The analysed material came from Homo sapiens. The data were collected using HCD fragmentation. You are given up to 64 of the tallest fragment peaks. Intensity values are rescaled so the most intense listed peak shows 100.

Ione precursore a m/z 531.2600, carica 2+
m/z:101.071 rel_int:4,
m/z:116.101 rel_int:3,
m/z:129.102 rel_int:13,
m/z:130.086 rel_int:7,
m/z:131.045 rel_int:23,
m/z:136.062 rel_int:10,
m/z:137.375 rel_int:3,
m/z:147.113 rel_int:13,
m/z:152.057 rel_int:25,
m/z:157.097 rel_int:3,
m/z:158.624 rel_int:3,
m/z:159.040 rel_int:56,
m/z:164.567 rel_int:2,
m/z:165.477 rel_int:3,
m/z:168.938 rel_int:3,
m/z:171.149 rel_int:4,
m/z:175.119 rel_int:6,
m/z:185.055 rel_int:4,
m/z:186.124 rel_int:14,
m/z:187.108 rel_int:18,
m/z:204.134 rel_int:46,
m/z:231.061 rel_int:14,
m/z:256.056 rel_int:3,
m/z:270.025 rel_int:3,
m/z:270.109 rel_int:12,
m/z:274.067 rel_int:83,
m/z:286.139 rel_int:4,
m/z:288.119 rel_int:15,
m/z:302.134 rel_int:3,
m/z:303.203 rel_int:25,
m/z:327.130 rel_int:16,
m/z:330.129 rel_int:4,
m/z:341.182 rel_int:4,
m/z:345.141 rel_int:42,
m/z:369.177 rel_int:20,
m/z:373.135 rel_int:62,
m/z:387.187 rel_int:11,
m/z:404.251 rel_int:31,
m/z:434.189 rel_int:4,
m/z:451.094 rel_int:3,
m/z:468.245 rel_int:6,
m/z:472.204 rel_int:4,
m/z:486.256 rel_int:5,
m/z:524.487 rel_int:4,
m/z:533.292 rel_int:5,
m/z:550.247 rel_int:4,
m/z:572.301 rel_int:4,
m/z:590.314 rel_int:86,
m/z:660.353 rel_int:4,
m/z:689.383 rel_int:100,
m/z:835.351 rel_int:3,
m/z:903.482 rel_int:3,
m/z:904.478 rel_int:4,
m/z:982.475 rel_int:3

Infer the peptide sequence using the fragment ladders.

Charge 2+ and m/z 531.2600 put the neutral mass of the precursor at 1060.505 Da.

y series read C-terminus first; origin at water plus a proton (19.018):
y1 147.113: +128.095 = K
y2 204.134: +57.021 = G
y3 303.203: +99.069 = V
y4 404.251: +101.048 = T
y5 533.292: +129.041 = E
y6 590.314: +57.022 = G
y7 689.383: +99.069 = V
y9 903.482: +214.099 = a gap, perhaps D + V
The gap from the last y ion to the whole peptide (MH+) is 158.03, which corresponds to D with the terminal +43.01

The b-ion series, read from the N-terminus, with a start of 1.007 (one proton):
b1 159.040: +158.033 = D with the terminal +43.01
b2 274.067: +115.027 = D
b3 373.135: +99.068 = V
b4 472.204: +99.069 = V

Peptide match (+43.01)-DDVVGETVGK; calc. mass 1060.504 Da.

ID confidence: very strong, 99%
Labelled peaks: 147.113: y1+ +K, 204.134: y2+ +G, 303.203: y3+ +V, 404.251: y4+ +T, 533.292: y5+ +E, 590.314: y6+ +G, 689.383: y7+ +V, 903.482: y9+ +DV, 159.040: b1+ +(+43.01)-D, 274.067: b2+ +D, 373.135: b3+ +V, 472.204: b4+ +V, 129.102: y1-H2O+, 130.086: y1-NH3+, 186.124: y2-H2O+, 187.108: y2-NH3+, 572.301: y6-H2O+, 256.056: b2-H2O+, 131.045: a1+, 345.141: a3+, 157.097: int VG, 270.109: int GET-H2O, 286.139: int VGE, 288.119: int GET, 387.187: int VGET, 904.478: y9+ 13C